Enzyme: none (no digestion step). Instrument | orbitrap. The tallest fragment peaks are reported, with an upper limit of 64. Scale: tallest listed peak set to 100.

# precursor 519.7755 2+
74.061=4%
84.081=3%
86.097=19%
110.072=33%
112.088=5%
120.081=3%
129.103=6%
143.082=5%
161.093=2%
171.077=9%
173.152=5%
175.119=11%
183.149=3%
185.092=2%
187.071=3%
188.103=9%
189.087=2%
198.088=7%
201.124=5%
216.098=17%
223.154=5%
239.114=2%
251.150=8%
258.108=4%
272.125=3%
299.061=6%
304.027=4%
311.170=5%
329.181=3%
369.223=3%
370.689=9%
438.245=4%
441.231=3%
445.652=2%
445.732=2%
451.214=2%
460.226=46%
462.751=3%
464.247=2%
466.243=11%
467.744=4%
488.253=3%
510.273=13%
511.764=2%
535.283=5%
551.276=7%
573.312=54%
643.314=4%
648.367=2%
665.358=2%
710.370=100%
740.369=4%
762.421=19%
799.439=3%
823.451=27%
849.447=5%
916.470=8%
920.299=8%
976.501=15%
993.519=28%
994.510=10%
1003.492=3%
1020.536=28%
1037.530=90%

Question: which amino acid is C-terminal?
Residue: arginine (R).

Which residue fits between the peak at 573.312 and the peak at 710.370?
For a gap of 137.058, the match is histidine (H), with residue mass 137.059.

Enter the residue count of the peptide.
9 residues long.

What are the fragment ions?
y(6) at 710.370, y(5) at 573.312, y(4) at 460.226, imm(H) at 110.072, y(7) at 823.451, imm(L/I) at 86.097, b(2) at 216.098, y(1) at 175.119, b(4) at 466.243, a(2) at 188.103, LH internal at 251.150, b(2)-H2O at 198.088, imm(R-NH3) at 112.088, LH-CO internal at 223.154, b(3)-H2O at 311.170, a(4) at 438.245, imm(T) at 74.061, y(8)²⁺ at 462.751, b(3) at 329.181

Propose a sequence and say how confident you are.
NTLHIGNNR
Assignment confidence: 99%

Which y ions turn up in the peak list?
y1, y4, y5, y6, y7 and y8.

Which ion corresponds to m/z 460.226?
It is y(4) at m/z 460.226: the last 4 residues (GNNR), charge 1+.